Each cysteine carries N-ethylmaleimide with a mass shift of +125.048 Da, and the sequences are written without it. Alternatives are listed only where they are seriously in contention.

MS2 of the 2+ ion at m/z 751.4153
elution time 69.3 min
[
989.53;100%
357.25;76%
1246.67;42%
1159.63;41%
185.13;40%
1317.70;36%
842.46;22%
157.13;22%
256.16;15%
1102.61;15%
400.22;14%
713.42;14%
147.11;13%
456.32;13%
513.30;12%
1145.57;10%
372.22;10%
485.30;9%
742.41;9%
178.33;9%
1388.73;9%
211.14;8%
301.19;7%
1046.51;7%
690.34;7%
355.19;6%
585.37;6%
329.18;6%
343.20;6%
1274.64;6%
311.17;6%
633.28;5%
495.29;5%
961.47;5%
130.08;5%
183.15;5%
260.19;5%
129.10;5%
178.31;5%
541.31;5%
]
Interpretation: LAASGIFEQEVPIK, confident
PTMs: none
Chemical formula: C69H112N16O21
Calculated mass: 1500.8188 Da
Precursor mass error: -1.8 ppm
Bond coverage: 12 of 13
From protein: BY PROTMAP: gi|647398612|emb|CDR42669.1| RHTO0S07e02762g2_1 [Rhodosporidium toruloides] (FGENESH: predicted gene_7.59, A0A0K3CFU7)
Species: Rhodotorula toruloides
Matched peaks:
y1-H2O	129.10
y1-NH3	130.08
y1	147.11
a2	157.13
PI-CO internal	183.15
b2	185.13
PI internal	211.14
b3	256.16
y2	260.19
ASGI internal	329.18
b4	343.20
y3	357.25
a5	372.22
b5	400.22
y4	456.32
a6	485.30
b6-H2O	495.29
b6	513.30
y6	713.42
precursor-H2O++	742.41
y7	842.46
y8	989.53
b10	1046.51
y9	1102.61
b11	1145.57
y10	1159.63
y11	1246.67
y12	1317.70
y13	1388.73

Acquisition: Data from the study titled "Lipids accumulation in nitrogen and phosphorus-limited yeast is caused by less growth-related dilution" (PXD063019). The study's record names Yarrowia lipolytica and Rhodotorula toruloides. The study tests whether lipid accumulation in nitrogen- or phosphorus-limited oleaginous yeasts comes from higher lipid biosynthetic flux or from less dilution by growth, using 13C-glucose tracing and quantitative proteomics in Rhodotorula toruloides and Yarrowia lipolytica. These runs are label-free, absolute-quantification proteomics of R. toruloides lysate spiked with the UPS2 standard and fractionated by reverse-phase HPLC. Conditions of this sample: strain: IFO0880; material: cells; method: label-free data-dependent acquisition, Orbitrap Fusion Lumos. Enzymatic digestion was performed using trypsin. Note that fragmentation was by HCD.